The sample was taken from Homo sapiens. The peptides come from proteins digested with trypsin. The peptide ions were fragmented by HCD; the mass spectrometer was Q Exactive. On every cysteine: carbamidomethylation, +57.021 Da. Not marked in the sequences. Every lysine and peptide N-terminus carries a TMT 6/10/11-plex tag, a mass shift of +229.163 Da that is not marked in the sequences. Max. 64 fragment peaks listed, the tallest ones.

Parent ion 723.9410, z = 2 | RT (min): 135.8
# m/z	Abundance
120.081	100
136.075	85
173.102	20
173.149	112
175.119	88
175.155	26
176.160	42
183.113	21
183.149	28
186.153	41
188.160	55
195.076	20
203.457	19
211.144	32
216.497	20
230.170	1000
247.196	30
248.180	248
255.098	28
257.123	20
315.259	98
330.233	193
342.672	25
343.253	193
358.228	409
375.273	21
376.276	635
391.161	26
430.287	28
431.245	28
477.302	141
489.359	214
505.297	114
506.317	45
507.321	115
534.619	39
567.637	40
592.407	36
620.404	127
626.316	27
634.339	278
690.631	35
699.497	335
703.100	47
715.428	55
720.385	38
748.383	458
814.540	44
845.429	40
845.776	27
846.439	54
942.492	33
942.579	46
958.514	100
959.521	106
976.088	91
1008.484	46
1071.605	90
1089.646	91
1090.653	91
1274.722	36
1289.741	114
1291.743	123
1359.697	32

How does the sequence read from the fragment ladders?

The precursor at m/z 723.9410 with charge 2+ has a neutral mass of 1445.867 Da.

Starting from water plus a proton (19.018), the y series reads from the C-terminus:
y1 376.276: +357.258 = K(+229.16)
y2 489.359: +113.083 = L/I
y4 699.497: +210.138 = a gap consistent with L/I + P
y6 942.579: +243.082 = a gap consistent with D + Q, or E + N, or G + W
y7 1089.646: +147.067 = F
How far from the last y ion to MH+? 357.23 = Q with the terminal +229.16

Starting from a proton (1.007), the b series reads from the N-terminus:
b1 358.228: +357.221 = Q with the terminal +229.16
b2 505.297: +147.069 = F
b3 634.339: +129.042 = E
b4 748.383: +114.044 = N
b5 845.429: +97.046 = P
b6 958.514: +113.085 = L/I
b7 1071.605: +113.091 = L/I
The last b ion falls 357.26 short of MH+ minus water, which corresponds to K(+229.16)

This spectrum was matched to QFENPIIK, which has a computed mass of 1445.865 Da. Note that the steps do not separate L from I.

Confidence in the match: high
Marked peaks: y1 = 376.276, y2 = 489.359, y4 = 699.497, y6 = 942.579, y7 = 1089.646, b1 = 358.228, b2 = 505.297, b3 = 634.339, b4 = 748.383, b5 = 845.429, b6 = 958.514, b7 = 1071.605, a1 = 330.233, a2 = 477.302, a4 = 720.385, p-NH3++ = 715.428, internal-PI-CO = 183.149, internal-PI = 211.144, internal-FEN = 391.161, immonium F = 120.081, intact tag = 230.170, b6 13C = 959.521, y7 13C = 1090.653